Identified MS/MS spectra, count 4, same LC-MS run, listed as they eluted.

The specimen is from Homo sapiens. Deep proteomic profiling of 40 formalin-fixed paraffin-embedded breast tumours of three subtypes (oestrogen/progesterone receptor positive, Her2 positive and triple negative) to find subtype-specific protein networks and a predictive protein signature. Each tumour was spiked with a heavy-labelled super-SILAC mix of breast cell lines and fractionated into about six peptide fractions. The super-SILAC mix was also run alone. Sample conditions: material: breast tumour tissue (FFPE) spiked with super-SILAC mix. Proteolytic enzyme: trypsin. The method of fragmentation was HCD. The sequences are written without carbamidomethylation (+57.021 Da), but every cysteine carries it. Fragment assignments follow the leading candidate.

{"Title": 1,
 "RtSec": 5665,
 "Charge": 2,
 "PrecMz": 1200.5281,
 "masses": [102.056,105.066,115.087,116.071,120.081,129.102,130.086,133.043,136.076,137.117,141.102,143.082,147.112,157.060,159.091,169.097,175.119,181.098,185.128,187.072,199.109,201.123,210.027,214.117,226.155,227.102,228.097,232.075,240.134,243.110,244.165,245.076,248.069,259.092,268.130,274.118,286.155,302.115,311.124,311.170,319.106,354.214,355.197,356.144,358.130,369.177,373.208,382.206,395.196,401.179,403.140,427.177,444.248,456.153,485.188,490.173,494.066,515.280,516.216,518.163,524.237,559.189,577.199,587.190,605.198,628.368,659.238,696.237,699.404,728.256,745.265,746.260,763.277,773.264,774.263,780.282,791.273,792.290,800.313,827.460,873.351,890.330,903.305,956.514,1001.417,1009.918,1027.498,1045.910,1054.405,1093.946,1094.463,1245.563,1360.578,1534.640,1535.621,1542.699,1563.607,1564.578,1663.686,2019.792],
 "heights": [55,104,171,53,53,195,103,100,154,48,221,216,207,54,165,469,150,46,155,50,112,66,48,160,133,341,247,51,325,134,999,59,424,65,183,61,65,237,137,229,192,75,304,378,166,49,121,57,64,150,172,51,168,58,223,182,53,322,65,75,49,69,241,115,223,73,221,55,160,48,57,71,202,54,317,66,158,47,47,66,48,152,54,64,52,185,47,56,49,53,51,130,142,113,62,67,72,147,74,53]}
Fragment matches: {"147.11": "y(1)", "244.17": "y(2)", "373.21": "y(3)", "444.25": "y(4)", "515.28": "y(5)", "628.37": "y(6)", "699.40": "y(7)", "827.46": "y(8)", "956.51": "y(9)", "1245.56": "y(11)", "129.10": "y(1)-H2O", "130.09": "y(1)-NH3", "226.16": "y(2)-H2O", "355.20": "y(3)-H2O", "240.13": "AAP internal", "311.17": "AAPA internal", "356.14": "PEE internal", "369.18": "AAEP internal", "485.19": "PEEE internal", "524.24": "PAPEE internal", "102.06": "imm(E)", "133.04": "imm(C(cam))"}
Top candidate: [+43.0058]-AAAPAPEEEMDECEQALAAEPK
Estimated confidence: 0.99
Elemental formula: C98H154N26O40S2

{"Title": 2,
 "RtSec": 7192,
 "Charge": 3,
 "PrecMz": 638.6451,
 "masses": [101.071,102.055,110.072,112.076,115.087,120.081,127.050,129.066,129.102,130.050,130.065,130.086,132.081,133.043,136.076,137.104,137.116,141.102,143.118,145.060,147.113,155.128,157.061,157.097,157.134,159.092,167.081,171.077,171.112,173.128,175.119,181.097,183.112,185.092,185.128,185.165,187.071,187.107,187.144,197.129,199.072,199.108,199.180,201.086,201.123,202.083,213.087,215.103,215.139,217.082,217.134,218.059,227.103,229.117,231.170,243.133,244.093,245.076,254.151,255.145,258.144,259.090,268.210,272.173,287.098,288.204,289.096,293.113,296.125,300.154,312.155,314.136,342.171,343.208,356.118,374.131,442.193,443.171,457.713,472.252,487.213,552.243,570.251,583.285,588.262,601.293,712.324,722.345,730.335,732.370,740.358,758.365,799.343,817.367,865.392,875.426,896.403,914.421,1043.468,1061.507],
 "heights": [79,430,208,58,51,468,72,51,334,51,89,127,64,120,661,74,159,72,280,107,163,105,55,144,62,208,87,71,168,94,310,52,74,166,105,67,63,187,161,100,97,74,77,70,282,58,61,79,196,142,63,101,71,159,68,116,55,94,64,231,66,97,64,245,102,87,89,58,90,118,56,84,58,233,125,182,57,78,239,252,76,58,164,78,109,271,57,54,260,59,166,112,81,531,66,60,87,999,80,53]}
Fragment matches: {"175.12": "y(1)", "272.17": "y(2)", "343.21": "y(3)", "472.25": "y(4)", "601.29": "y(5)", "730.34": "y(6)", "817.37": "y(7)", "914.42": "y(8)", "457.71": "y(8)^2", "1043.47": "y(9)", "145.06": "b(2)", "202.08": "b(3)", "374.13": "b(5)", "487.21": "b(6)", "588.26": "b(7)", "758.37": "b(9)", "255.15": "y(2)-NH3", "583.29": "y(5)-H2O", "712.32": "y(6)-H2O", "896.40": "y(8)-H2O", "127.05": "b(2)-H2O", "356.12": "b(5)-H2O", "570.25": "b(7)-H2O", "740.36": "b(9)-H2O", "287.10": "GGGD internal", "296.13": "EPS-H2O internal", "300.15": "GLE internal", "314.14": "EPS internal", "102.06": "imm(E)"}
Top candidate: SGGGDLTLGLEPSEEEAPR
Estimated confidence: 0.99
Elemental formula: C79H128N22O33

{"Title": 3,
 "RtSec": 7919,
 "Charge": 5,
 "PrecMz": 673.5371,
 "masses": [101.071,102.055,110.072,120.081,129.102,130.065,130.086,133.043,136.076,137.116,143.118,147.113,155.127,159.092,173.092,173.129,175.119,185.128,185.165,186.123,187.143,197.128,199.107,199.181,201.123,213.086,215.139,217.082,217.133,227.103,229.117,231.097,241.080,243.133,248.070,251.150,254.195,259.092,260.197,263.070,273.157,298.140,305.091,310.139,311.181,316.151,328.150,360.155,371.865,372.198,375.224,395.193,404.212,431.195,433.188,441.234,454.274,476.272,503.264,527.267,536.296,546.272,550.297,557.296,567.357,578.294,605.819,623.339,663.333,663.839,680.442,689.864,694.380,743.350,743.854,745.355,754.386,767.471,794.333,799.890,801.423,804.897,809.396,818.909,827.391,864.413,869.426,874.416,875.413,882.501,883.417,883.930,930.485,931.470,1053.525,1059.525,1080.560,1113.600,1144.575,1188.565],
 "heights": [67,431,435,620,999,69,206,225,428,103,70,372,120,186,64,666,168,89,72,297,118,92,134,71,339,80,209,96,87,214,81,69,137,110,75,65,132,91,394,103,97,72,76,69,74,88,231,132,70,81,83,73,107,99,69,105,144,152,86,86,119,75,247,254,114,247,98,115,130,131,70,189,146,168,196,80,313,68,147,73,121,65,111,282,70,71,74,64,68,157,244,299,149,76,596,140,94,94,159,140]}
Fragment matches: {"147.11": "y(1)", "260.20": "y(2)", "375.22": "y(3)", "476.27": "y(4)", "623.34": "y(5)", "694.38": "y(6)", "809.40": "y(7)", "1053.53": "y(9)", "527.27": "y(9)^2", "663.33": "y(12)^2", "743.35": "y(13)^2", "799.89": "y(14)^2", "864.41": "y(15)^2", "227.10": "b(2)", "328.15": "b(3)", "441.23": "b(4)", "578.29": "b(5)", "557.30": "b(10)^2", "371.87": "b(10)^3", "605.82": "b(11)^2", "404.21": "b(11)^3", "689.86": "b(13)^2", "754.39": "b(14)^2", "503.26": "b(14)^3", "818.91": "b(15)^2", "546.27": "b(15)^3", "883.42": "b(16)^2", "129.10": "y(1)-H2O", "130.09": "y(1)-NH3", "310.14": "b(3)-H2O", "874.42": "b(16)-H2O^2", "931.47": "b(17)-NH3^2", "199.11": "a(2)", "550.30": "a(5)", "186.12": "GK internal", "187.14": "TL-CO internal", "197.13": "TL-H2O internal", "201.12": "DL-CO internal", "213.09": "ET-H2O internal", "215.14": "TL internal", "217.08": "TD internal", "229.12": "DL internal", "231.10": "ET internal", "241.08": "EE-H2O internal", "243.13": "EL internal", "248.07": "CS internal", "251.15": "LH internal", "259.09": "EE internal", "273.16": "SGK internal", "298.14": "PAE internal", "305.09": "CSG internal", "311.18": "PGR internal", "360.16": "PFD internal", "395.19": "PPAE internal", "431.20": "PFDA internal", "433.19": "CSGK internal", "536.30": "PGRPQ internal", "101.07": "imm(Q)", "102.06": "imm(E)", "110.07": "imm(H)", "120.08": "imm(F)", "133.04": "imm(C(cam))", "372.20": "b(10)^3+i", "663.84": "y(12)^2+i", "743.85": "y(13)^2+i"}
Top candidate: PETLHPGRPQPPAEEELCSGKPFDAFTDLK
Estimated confidence: 0.99
Elemental formula: C149H227N39O48S

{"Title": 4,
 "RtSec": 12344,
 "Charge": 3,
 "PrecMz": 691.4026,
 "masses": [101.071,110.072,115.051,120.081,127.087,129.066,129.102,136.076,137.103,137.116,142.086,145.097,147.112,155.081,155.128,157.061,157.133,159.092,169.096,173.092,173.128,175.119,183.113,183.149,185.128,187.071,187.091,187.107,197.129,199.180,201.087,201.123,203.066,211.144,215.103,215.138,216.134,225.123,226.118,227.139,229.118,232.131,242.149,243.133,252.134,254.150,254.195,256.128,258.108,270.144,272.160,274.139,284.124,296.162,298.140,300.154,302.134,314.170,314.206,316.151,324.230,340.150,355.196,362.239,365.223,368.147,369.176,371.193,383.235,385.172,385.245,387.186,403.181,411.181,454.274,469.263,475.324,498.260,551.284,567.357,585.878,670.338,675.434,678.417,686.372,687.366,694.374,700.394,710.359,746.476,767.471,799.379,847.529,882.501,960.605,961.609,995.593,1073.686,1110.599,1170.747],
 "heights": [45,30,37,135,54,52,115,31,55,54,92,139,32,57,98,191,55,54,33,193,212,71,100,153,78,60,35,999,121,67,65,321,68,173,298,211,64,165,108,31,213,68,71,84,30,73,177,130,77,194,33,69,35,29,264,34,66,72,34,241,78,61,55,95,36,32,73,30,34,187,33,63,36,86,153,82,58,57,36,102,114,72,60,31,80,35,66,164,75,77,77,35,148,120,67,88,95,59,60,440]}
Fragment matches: {"147.11": "y(1)", "362.24": "y(3)", "475.32": "y(4)", "675.43": "y(6)", "746.48": "y(7)", "847.53": "y(8)", "960.61": "y(9)", "1073.69": "y(10)", "1170.75": "y(11)", "585.88": "y(11)^2", "215.10": "b(2)", "316.15": "b(3)", "387.19": "b(4)", "129.10": "y(1)-H2O", "365.22": "y(7)-NH3^2", "298.14": "b(3)-H2O", "369.18": "b(4)-H2O", "187.11": "a(2)", "254.15": "VTA-H2O internal", "256.13": "TAT-H2O internal", "272.16": "VTA internal", "274.14": "TAT internal", "284.12": "VDS-H2O internal", "302.13": "VDS internal", "314.21": "SIL internal", "324.23": "LPL internal", "385.25": "ASIL internal", "403.18": "TVDS internal"}
Top candidate: DVTATVDSLPLITASILSKK
Estimated confidence: 0.99
Elemental formula: C92H162N22O31